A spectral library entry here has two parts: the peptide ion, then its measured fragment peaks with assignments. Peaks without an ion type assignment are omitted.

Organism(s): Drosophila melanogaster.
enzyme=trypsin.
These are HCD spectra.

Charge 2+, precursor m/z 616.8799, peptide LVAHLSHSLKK
110.072 60 immonium H
129.103 100 y1-H2O
130.087 22 y1-NH3
147.114 37 y1
181.109 9 internal AH-CO
185.166 47 a2
209.104 21 internal AH
213.161 33 b2
275.209 18 y2
284.199 5 b3
322.189 5 internal AHL
388.297 5 y3
393.262 15 a4
421.258 23 b4
475.286 10 y8^2
475.323 8 y4
506.346 9 a5
510.805 28 y9^2
534.343 17 b5
612.385 7 y5
621.377 6 b6
699.417 36 y6
812.504 43 y7
827.455 8 b8-H2O
845.466 7 b8
940.540 13 b9-H2O
949.561 16 y8
1020.600 34 y9
1086.645 6 b10
Chance of being right: 99%